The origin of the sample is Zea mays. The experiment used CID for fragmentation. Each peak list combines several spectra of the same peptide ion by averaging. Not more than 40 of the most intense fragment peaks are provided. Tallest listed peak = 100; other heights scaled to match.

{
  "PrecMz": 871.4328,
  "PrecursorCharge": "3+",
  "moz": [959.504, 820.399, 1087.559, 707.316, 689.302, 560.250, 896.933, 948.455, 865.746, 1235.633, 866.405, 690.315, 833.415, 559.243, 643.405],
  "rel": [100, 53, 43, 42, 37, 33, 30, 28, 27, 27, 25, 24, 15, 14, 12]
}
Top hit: TDLETFIQSNSAAFQSDNNLGLVK 90%
Modified residues: none
Calculated monoisotopic mass: 2611.2766 Da
Order not shown by the fragments: T1-T5, S9-F14, S16-N18, N19-K24
Assignments: 560.25 -> b5 | 643.41 -> y6 | 689.30 -> b6-H2O | 690.32 -> b6-H2O 13C | 707.32 -> b6 | 820.40 -> b7 | 865.75 -> precursor-NH3³⁺ | 896.93 -> y17²⁺ | 948.46 -> b8 | 959.50 -> y9 | 1087.56 -> y10